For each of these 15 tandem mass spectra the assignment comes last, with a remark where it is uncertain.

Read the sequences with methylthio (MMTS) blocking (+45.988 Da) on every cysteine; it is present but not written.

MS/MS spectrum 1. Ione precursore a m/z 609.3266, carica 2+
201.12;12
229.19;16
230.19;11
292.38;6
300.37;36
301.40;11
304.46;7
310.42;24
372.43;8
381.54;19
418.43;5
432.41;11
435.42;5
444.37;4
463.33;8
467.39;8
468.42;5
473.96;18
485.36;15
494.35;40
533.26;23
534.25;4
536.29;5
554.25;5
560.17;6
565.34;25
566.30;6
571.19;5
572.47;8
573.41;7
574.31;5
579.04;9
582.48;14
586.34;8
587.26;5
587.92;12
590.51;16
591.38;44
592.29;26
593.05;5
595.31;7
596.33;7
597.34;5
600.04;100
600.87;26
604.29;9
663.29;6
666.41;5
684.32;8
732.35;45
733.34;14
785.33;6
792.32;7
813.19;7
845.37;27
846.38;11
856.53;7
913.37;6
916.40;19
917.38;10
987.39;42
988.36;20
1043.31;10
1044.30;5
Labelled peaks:
432.41	y3
467.39	b5-H2O
485.36	b5
494.35	y9++
533.26	y4
534.25	y4 M+1
586.34	y5-H2O
595.31	b6-H2O
596.33	b6-NH3
600.04	parent-H2O++
604.29	y5
666.41	b7-H2O
684.32	b7
732.35	y6
733.34	y6 M+1
785.33	b8
845.37	y7
846.38	y7 M+1
913.37	b9
916.40	y8
917.38	y8 M+1
987.39	y9
988.36	y9 M+1
Matches:
1. TQAALQATQER picked at isotope +1, probability 90%
Mods: none; Stretches of unproven order: T1-Q2, E10-R11

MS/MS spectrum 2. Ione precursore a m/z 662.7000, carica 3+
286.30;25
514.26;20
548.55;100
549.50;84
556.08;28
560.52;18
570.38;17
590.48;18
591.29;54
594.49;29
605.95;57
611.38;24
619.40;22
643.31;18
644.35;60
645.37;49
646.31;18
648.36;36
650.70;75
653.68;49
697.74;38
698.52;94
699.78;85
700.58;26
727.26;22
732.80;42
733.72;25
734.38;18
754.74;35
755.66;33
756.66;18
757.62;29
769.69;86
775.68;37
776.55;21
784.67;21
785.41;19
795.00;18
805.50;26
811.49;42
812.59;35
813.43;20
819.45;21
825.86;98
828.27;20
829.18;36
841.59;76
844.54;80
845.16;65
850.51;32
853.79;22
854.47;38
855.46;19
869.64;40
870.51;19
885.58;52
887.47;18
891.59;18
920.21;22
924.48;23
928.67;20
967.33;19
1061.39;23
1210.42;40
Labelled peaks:
594.49	y5-NH3 or y17+++
611.38	y5
644.35	b13++
648.36	b6
698.52	y6
734.38	y14++ or a8
769.69	y15++
811.49	y7
819.45	b9
869.64	b17++
920.21	b18++
924.48	y8
1061.39	b11
Matches:
1. GFDKAEGGGIELISHIITK picked at isotope +1, probability 99%
Mods: none; Stretches of unproven order: G1-K4, A5-E6, I10-E11, H15-I17

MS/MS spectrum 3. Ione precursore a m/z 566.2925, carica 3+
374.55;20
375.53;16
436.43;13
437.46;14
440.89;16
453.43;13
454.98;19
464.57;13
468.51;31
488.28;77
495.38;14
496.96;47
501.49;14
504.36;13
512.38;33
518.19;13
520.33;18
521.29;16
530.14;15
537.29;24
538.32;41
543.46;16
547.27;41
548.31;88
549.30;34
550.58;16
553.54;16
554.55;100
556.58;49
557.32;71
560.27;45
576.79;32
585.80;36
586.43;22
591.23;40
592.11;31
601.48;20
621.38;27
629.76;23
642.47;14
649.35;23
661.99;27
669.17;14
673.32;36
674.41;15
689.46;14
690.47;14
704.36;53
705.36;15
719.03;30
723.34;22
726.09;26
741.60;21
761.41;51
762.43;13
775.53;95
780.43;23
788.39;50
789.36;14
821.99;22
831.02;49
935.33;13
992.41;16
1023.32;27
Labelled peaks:
454.98	b8++
468.51	y7++
496.96	y8++
512.38	b9++
520.33	b4
553.54	y9++
560.27	y4
591.23	b5
661.99	b11++
673.32	y5
674.41	y5 M+1
704.36	b6
705.36	b6 M+1
726.09	b12++
761.41	b7
762.43	b7 M+1
775.53	b13++
788.39	y6
789.36	y6 M+1
992.41	y8
Matches:
1. KELCAIGFDLWQVK picked at isotope +1, probability 99%
Mods: only the fixed ones; Stretches of unproven order: K1-C4

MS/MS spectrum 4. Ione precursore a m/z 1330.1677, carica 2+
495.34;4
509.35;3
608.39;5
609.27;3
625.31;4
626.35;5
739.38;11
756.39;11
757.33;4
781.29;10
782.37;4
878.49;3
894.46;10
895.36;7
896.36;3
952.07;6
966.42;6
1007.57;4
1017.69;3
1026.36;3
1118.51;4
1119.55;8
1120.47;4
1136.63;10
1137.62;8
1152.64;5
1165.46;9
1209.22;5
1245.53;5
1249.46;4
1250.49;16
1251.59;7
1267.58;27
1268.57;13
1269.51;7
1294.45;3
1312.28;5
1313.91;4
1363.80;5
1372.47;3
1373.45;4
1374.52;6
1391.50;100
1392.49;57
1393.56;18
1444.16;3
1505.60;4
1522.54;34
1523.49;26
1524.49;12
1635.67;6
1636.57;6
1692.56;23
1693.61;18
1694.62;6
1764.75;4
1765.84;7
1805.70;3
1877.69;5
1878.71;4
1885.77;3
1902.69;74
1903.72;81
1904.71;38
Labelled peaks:
509.35	b5-NH3
608.39	b6-NH3
625.31	b6
739.38	b7-NH3
756.39	b7
757.33	b7 M+1
781.29	y6
782.37	y6 M+1
894.46	y7 or y16-H2O++
952.07	y17++
966.42	b9
1007.57	y8
1017.69	y18++
1118.51	b11-H2O
1119.55	b11-NH3
1120.47	b11-NH3 M+1
1136.63	b11
1137.62	b11 M+1
1152.64	y21++
1165.46	y10
1209.22	y22++
1249.46	b12-H2O
1250.49	b12-NH3
1251.59	b12-NH3 M+1
1267.58	b12
1268.57	b12 M+1
1294.45	y11
1373.45	y12-H2O
1374.52	y12-NH3
1391.50	y12
1392.49	y12 M+1
1505.60	y13-NH3
1522.54	y13
1523.49	y13 M+1
1635.67	y14
1636.57	y14 M+1
1692.56	y15
1693.61	y15 M+1
1764.75	b17
1805.70	y16
1885.77	y17-NH3
1902.69	y17
1903.72	y17 M+1
Matches:
1. LQIGNVMPLGLMPEGTIICNLEEK picked at isotope +1, probability 50%
2. LQ[Deamidated]IGNVMPLGLMPEGTIICNLEEK, probability 30%
3. LQIGN[Deamidated]VMPLGLMPEGTIICNLEEK, probability 20%
Deamidation and a 13C precursor both add about 1 Da.

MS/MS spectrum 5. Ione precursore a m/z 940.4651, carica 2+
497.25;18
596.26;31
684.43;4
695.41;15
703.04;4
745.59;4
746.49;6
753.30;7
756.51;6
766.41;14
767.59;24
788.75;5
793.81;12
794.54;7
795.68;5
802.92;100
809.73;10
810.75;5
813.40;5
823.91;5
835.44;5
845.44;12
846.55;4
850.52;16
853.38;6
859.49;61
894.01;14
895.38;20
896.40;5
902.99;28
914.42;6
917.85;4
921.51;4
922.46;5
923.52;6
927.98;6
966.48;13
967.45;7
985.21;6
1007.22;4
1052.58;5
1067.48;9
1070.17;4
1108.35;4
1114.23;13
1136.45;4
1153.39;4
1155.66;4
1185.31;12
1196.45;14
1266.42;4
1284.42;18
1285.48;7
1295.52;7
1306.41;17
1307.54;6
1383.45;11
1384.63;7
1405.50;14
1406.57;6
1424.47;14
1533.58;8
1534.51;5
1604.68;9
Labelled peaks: none
Matches: no peptide assigned

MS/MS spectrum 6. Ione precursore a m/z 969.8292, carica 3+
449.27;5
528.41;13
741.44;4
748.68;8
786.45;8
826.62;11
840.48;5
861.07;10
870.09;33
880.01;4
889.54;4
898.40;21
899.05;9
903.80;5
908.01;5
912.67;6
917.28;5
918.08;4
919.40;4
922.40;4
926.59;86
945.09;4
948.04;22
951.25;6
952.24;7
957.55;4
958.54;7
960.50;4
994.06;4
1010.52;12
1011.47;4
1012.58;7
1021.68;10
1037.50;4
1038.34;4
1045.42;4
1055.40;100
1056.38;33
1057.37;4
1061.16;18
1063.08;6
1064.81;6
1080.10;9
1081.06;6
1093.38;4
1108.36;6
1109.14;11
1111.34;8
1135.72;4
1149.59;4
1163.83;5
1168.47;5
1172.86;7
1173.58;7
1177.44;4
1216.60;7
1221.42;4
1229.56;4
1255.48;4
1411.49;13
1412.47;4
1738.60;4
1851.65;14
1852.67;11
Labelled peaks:
528.41	y10++
786.45	y7
826.62	y15++
861.07	y16-H2O++ or b15-H2O++
870.09	y16++ or b15++
898.40	y17++
917.28	b16-H2O++
926.59	b16++
948.04	y18++
958.54	y9
1010.52	b18++
1021.68	y19++
1037.50	y10-H2O
1038.34	y10-NH3
1055.40	y10
1056.38	y10 M+1
1061.16	b19++
1093.38	b9-H2O
1108.36	y21++
1111.34	b9
1172.86	y22++
1229.56	y23++
1255.48	b11
1411.49	b12
1412.47	b12 M+1
1851.65	b16
1852.67	b16 M+1
Matches:
1. LCWLESSFVGSRPTEIPATPNVTDLK picked at isotope +1, probability 99%
Mods: only the fixed ones; Stretches of unproven order: L1-W3, G10-S11, P13-I16, P20-K26

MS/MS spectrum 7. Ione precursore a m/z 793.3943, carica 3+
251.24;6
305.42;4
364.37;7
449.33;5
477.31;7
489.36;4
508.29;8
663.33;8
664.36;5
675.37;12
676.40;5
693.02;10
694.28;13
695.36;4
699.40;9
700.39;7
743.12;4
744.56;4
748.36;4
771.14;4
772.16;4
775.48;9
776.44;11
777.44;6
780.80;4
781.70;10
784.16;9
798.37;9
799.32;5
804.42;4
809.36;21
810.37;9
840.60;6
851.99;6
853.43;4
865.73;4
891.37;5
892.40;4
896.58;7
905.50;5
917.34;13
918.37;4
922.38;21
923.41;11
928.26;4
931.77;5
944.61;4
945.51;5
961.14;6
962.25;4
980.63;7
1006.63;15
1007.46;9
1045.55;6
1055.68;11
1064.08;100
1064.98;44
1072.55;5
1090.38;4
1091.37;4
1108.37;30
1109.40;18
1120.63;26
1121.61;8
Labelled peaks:
251.24	b2
489.36	y5
675.37	y7
676.40	y7 M+1
699.40	b6
798.37	b7
799.32	b7 M+1
851.99	b14++
896.58	y16++
917.34	y9
918.37	y9 M+1
980.63	b17++
1006.63	y18++
1045.55	y10
1064.08	y19++
1120.63	y20++
Matches:
1. HIDCALVYQNEKEIGEAIASK picked at isotope +1, probability 99%
Mods: only the fixed ones; Stretches of unproven order: C4-A5, Y8-E11, E13-I14, G15-E16, I18-K21

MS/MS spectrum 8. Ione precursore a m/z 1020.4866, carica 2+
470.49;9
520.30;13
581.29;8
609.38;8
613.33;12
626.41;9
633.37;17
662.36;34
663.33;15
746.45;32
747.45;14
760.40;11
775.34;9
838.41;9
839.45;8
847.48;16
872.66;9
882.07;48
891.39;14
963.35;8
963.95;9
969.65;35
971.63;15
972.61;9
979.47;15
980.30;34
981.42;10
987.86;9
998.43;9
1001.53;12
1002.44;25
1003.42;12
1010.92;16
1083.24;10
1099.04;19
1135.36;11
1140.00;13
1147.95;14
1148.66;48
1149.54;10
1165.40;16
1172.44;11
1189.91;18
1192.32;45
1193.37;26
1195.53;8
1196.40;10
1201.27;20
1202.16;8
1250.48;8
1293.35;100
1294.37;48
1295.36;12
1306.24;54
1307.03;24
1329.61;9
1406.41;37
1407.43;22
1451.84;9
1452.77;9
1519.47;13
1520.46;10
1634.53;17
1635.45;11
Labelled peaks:
520.30	b4
613.33	y5
633.37	b5
746.45	b6
747.45	b6 M+1
760.40	y6 or y13++
847.48	b7
882.07	y15++
891.39	y7
963.35	y16++
1001.53	b9-H2O
1002.44	b9-NH3 or y8-H2O
1010.92	parent-H2O++
1135.36	y9
1148.66	b10
1149.54	b10 M+1
1192.32	y10
1193.37	y10 M+1
1293.35	y11
1294.37	y11 M+1
1406.41	y12
1407.43	y12 M+1
1519.47	y13
1520.46	y13 M+1
1634.53	y14
1635.45	y14 M+1
Matches:
1. IYKDLITGDEMFSDTYK picked at isotope +1, probability 99%
Mods: none; Stretches of unproven order: D9-E10, M11-F12, S13-K17

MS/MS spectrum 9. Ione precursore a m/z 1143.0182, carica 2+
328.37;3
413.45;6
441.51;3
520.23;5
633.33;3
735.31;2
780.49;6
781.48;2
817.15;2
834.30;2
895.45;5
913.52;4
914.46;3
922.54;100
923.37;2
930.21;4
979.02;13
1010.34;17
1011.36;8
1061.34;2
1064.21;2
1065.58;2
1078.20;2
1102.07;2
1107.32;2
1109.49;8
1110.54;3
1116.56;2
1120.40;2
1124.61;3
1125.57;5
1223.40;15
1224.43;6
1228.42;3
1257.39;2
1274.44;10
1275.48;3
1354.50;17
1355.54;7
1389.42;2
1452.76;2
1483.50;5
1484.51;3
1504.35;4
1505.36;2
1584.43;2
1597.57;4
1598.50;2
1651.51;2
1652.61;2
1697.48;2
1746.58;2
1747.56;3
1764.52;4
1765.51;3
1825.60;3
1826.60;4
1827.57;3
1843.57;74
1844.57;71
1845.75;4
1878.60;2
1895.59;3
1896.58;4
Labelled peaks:
633.33	y5
780.49	y6
781.48	y6 M+1
895.45	y7
922.54	y15++
930.21	b8
979.02	y16++
1010.34	y8
1011.36	y8 M+1
1061.34	b9
1109.49	y9
1110.54	y9 M+1
1223.40	y10
1224.43	y10 M+1
1257.39	b11-NH3
1274.44	b11
1275.48	b11 M+1
1354.50	y11
1355.54	y11 M+1
1389.42	b12
1483.50	y12
1484.51	y12 M+1
1504.35	b13
1505.36	b13 M+1
1597.57	y13
1598.50	y13 M+1
1651.51	b14
1652.61	b14 M+1
1747.56	b15-NH3
1764.52	b15
1765.51	b15 M+1
1825.60	y15-H2O
1826.60	y15-NH3
1827.57	y15-NH3 M+1
1843.57	y15
1844.57	y15 M+1
1878.60	b16-NH3
1895.59	b16
1896.58	b16 M+1
Matches:
1. IVDIPCNEMNVDDFLMEIK picked at isotope +1, probability 99%
Mods: only the fixed ones; Stretches of unproven order: I1-D3, P5-C6, E17-K19

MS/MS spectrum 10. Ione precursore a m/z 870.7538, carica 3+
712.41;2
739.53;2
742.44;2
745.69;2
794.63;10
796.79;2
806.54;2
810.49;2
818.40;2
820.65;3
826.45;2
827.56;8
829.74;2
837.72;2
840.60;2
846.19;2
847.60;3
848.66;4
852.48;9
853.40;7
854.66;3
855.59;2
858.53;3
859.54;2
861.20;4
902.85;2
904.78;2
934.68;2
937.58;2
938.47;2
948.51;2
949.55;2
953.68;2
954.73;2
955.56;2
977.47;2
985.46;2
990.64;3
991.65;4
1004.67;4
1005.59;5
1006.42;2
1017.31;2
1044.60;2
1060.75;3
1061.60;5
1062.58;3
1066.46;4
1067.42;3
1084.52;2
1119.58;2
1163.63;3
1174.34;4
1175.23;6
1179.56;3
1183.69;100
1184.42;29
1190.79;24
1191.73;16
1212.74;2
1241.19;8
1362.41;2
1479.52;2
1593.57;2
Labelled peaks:
739.53	y13++
742.44	b6
827.56	y7
852.48	b7-H2O
990.64	y8
1005.59	b17++
1061.60	y9
1062.58	y9 M+1
1183.69	b20++
1241.19	y21++
Matches:
1. KGFCFIQFDDDSVAYQVLKDPK picked at isotope +1, probability 99%
Mods: only the fixed ones; Stretches of unproven order: G2-I6, Q7-D9, D10-V13, Q16-V17, L18-D20, P21-K22

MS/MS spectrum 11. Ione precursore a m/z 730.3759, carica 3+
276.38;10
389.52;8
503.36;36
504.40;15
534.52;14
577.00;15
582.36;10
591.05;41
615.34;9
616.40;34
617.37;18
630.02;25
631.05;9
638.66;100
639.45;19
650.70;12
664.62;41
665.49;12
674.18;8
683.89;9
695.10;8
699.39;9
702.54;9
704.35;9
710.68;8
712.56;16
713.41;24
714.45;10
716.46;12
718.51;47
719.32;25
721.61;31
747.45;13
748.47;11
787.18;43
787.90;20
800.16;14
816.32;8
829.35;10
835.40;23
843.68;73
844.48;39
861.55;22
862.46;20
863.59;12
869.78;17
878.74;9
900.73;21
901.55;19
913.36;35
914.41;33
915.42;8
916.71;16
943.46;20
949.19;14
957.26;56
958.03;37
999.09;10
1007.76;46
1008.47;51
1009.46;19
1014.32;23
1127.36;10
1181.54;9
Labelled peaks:
503.36	y4
504.40	y4 M+1
534.52	b10++
591.05	b11++
616.40	y5
617.37	y5 M+1
638.66	y11++
664.62	b12++
695.10	y12++
712.56	b13-H2O++
721.61	b13++
747.45	y6
787.18	b14++
843.68	b15++
861.55	y7
900.73	b16++
913.36	b8
957.26	b17++
1007.76	b18++
1008.47	y8
Matches:
1. GIHSFEELPGLFNMLNITR picked at isotope +1, probability 90%
2. GIHSFEELPGLFN[Deamidated]MLNITR, probability 10%
Deamidation and a 13C precursor both add about 1 Da.
Mods: none; Stretches of unproven order: G1-E7, P9-G10

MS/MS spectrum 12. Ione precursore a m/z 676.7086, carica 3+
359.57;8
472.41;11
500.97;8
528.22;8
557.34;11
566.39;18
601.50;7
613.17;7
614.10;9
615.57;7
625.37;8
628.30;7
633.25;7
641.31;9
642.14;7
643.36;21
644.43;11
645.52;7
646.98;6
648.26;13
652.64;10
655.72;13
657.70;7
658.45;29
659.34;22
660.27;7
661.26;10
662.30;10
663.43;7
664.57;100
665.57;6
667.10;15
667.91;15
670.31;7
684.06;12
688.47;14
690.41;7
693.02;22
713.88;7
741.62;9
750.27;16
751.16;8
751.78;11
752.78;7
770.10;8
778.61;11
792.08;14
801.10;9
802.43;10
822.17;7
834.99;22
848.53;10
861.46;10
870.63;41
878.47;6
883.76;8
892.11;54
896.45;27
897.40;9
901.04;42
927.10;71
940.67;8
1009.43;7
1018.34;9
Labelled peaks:
472.41	y4
528.22	b5
566.39	y10++
601.50	y5
625.37	b6-H2O
643.36	b6
688.47	y6
693.02	y13++
713.88	b14++
750.27	y14++
778.61	b15++
801.10	y15++
802.43	y7
834.99	b16++
870.63	b17++
878.47	b9-H2O
892.11	y17-H2O++
896.45	b9
897.40	b9 M+1
901.04	y17++
927.10	b18++
1009.43	b10
1018.34	y9
Matches:
1. LLSLTDPGVLDTNSELAIR picked at isotope +1, probability 99%
Mods: none; Stretches of unproven order: S3-L4, P7-V9, D11-T12

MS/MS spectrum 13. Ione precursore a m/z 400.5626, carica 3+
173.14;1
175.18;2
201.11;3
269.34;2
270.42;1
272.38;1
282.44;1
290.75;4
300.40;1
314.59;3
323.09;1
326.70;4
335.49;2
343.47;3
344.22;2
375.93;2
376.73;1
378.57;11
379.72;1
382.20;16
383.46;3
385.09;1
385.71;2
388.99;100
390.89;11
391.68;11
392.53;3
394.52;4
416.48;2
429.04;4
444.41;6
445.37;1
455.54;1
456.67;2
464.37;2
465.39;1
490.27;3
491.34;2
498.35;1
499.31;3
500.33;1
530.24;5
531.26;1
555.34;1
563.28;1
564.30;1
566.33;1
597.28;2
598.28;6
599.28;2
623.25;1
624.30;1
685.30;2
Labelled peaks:
335.49	y6++
343.47	y3
378.57	b6++
394.52	parent-H2O+++
429.04	b7++
444.41	y4
445.37	y4 M+1
530.24	b4
531.26	b4 M+1
Matches:
1. LRPYPQTAPR picked at isotope +1, probability 99%
Mods: none; Stretches of unproven order: L1-Y4, P5-Q6, A8-R10

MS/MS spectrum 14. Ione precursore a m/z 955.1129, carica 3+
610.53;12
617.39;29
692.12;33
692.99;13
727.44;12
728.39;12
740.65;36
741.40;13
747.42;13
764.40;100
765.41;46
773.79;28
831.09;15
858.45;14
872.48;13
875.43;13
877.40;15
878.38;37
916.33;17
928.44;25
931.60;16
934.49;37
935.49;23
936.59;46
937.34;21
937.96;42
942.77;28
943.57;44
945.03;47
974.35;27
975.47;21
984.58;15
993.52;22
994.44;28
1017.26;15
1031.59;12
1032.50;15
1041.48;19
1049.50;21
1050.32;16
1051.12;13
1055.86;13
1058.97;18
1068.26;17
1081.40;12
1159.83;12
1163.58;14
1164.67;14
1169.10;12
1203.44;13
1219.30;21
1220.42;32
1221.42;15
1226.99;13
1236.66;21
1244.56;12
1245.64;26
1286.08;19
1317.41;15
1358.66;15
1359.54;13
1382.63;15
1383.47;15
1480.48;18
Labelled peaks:
617.39	y5
692.12	y12++
728.39	b7
740.65	b13++
764.40	y6
765.41	y6 M+1
773.79	y13++
831.09	y14++
858.45	b8-NH3
875.43	b8
877.40	y7
934.49	y8
935.49	y8 M+1
945.03	y16++
974.35	b9
984.58	b18-H2O++
993.52	b18++
994.44	y17++
1031.59	y9-H2O
1032.50	y9-NH3
1049.50	y9
1050.32	y9 M+1
1068.26	y18++
1163.58	y10
1169.10	y20++
1220.42	y11
1221.42	y11 M+1
1358.66	b24++
Matches:
1. LVQANSDFVNNNYYGNN[Deamidated]GIFNEVQK picked at isotope +1, probability 85%
Mods: deamidation on N17; Stretches of unproven order: L1-N5, S6-D7, N21-Q24

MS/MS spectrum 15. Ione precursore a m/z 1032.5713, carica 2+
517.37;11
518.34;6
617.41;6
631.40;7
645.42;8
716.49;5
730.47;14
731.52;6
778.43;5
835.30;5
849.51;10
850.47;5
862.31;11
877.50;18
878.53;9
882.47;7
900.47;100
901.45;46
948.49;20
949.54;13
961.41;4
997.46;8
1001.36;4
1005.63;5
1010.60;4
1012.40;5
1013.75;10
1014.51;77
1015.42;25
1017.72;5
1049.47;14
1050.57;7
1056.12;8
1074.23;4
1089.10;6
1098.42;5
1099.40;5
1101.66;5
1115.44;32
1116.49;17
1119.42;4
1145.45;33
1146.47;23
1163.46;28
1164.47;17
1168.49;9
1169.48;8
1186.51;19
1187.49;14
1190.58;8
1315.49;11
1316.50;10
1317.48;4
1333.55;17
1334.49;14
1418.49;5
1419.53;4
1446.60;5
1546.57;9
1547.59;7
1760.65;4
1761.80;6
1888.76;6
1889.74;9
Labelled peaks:
517.37	y4
617.41	b6
645.42	y5
716.49	y6
730.47	b7
731.52	b7 M+1
849.51	a8
862.31	y15++
877.50	b8
878.53	b8 M+1
882.47	y8-H2O
900.47	y8
901.45	y8 M+1
948.49	b9
949.54	b9 M+1
997.46	y9-NH3
1014.51	y9
1015.42	y9 M+1
1049.47	b10
1050.57	b10 M+1
1098.42	y10-NH3
1115.44	y10
1116.49	y10 M+1
1145.45	b11-H2O
1146.47	b11-H2O M+1
1163.46	b11
1164.47	b11 M+1
1168.49	y11-H2O
1169.48	y11-H2O M+1
1186.51	y11
1187.49	y11 M+1
1315.49	y12-H2O
1316.50	y12-H2O M+1
1333.55	y12
1334.49	y12 M+1
1446.60	y13
1546.57	b15
1547.59	b15 M+1
1888.76	b18
1889.74	b18 M+1
Matches:
1. VAAVYLIFATNPSAQTLQR picked at isotope +1, probability 99%
Mods: none; Stretches of unproven order: V1-V4, Y5-L6, P12-S13, T16-Q18

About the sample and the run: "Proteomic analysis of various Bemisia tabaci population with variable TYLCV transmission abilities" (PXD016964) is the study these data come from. The analysed material came from Bemisia tabaci. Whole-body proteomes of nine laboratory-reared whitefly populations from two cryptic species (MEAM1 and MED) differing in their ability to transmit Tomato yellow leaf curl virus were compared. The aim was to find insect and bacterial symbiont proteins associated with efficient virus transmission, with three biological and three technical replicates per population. Sample conditions: material: whole adult insects; medium: cotton seedlings. The digestion used trypsin. Note that the instrument was LTQ Orbitrap Velos. Fragment m/z values are accurate only to about 0.5.